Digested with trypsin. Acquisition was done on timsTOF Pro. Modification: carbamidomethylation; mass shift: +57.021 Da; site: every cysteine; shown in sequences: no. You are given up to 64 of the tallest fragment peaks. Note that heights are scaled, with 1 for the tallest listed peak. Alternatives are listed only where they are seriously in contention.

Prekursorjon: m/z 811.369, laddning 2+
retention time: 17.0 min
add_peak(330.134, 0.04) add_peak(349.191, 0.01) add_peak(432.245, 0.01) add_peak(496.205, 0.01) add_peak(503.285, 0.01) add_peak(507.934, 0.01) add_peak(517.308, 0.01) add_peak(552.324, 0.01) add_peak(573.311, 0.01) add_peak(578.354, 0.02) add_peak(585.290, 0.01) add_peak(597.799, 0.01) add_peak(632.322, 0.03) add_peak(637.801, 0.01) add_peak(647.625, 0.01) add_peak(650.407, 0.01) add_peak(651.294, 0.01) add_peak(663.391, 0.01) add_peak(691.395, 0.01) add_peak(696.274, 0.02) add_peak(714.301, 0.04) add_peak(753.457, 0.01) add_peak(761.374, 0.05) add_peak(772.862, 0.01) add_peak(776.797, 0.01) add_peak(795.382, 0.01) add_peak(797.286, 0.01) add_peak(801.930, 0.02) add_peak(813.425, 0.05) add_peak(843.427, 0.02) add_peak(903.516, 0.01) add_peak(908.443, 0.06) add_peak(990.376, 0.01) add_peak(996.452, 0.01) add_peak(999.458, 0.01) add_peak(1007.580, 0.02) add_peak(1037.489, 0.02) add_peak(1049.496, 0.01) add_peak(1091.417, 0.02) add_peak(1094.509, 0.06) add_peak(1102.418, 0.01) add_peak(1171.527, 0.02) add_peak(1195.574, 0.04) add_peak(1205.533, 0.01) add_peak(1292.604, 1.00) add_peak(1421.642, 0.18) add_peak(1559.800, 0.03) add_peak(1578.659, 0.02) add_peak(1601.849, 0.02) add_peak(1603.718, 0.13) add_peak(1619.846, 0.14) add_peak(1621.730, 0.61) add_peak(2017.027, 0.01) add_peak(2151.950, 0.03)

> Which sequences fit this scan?
EAQ(deam)PTGEFEEASTPK [98%]

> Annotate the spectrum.
y12: 1292.604
parent: 1621.730
y13: 1421.642
y8: 908.443
y10: 1094.509
y7: 761.374
y11: 1195.574
b7: 714.301
b3: 330.134
y6: 632.322
y9: 1037.489
b10-17: 1102.418
y4: 432.245
y12-18^2: 637.801
y5: 503.285

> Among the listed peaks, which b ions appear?
b3 and b7.

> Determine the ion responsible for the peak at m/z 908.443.
The peak at m/z 908.443 belongs to y8, i.e. the last 8 residues (FEEASTPK), charge 1+.

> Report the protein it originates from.
H-or Na-translocating F-type (AM587_10017176, A0A0W8C8Y5), residues 9 to 23 (not unique: other genes encoding it, 1).